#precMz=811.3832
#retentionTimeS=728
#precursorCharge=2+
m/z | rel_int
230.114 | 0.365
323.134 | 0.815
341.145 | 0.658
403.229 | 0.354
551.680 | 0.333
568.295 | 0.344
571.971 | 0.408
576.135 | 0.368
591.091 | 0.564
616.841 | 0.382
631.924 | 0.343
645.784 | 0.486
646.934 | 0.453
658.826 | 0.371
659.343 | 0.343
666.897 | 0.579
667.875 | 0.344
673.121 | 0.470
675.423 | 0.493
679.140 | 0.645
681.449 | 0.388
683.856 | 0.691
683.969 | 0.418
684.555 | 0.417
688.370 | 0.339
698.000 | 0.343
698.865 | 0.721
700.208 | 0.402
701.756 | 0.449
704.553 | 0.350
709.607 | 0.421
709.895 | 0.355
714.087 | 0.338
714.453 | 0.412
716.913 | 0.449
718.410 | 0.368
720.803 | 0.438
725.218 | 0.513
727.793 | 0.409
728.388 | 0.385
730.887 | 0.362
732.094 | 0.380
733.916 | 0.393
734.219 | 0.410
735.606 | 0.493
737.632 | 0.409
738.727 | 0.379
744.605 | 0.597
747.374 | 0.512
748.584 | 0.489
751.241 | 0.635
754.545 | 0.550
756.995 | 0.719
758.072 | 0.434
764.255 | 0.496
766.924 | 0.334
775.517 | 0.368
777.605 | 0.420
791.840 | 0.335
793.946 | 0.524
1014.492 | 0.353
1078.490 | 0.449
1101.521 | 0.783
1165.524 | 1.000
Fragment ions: 230.114: b2, 341.145: b3-17, 403.229: y4, 659.343: y6, 1014.492: y10-64, 1078.490: y10, 1101.521: y11-64, 1165.524: y11
Leading candidate: QTQVSGTNM(ox)QQAANK (90%)
Formula: C63H108N22O26S
Monoisotopic mass: 1620.7526 Da
Error: -0.5 ppm
Bond coverage: 5 of 14
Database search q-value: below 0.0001

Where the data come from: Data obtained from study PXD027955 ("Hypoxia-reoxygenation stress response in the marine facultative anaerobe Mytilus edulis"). The biological source of the sample is Mytilus edulis. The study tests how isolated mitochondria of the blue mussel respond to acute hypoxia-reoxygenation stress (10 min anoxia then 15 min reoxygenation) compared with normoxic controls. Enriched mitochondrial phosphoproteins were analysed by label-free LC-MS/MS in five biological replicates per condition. Experimental condition: material: digestive gland mitochondria; extract: phosphoprotein enrichment; treatment: normoxic control. The sample was digested using trypsin. Mass spectrometer: Q Exactive.